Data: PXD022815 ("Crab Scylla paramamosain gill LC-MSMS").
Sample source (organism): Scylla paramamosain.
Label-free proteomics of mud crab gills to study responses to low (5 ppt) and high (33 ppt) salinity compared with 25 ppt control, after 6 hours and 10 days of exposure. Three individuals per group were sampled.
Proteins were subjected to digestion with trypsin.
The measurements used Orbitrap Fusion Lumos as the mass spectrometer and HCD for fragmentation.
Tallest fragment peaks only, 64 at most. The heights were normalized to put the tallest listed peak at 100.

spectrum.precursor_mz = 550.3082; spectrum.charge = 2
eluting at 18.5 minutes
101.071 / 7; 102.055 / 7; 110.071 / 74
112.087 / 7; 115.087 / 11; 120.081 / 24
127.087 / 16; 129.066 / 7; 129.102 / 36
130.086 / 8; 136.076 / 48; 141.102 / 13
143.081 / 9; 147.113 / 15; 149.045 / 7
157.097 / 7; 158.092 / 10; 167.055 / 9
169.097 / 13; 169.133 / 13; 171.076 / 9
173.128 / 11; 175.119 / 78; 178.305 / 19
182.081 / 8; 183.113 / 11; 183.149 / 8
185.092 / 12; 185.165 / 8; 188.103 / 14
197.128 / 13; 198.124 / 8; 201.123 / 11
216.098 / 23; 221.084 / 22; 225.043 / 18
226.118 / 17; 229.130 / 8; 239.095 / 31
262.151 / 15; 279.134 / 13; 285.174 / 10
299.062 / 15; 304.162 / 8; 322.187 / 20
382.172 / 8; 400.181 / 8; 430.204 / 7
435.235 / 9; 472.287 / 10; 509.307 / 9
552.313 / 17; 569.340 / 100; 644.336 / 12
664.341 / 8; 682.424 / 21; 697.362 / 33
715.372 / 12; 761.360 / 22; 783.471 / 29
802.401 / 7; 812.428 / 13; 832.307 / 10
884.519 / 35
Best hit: NTTTLPPTVR, probability 99%
Chemical formula: C47H82N14O16 | Calculated mass: 1098.6033 Da | Share of listed intensity explained: 32% | Source protein: glutathione transferase (O3P69_008635, A0AAW0SL11) | Taxon: Scylla paramamosain | Neutral mass: 1098.602 Da | Stretches of unproven order: N1-T2, P7-V9
Matched peaks: y1 (175.119) | y4 (472.287) | y5 (569.340) | y5++ (285.174) | y6 (682.424) | y7 (783.471) | y8 (884.519) | b2 (216.098) | y1-NH3 (158.092) | y5-NH3 (552.313) | b4-H2O (400.181) | a2 (188.103) | imm(R-NH3) (112.087)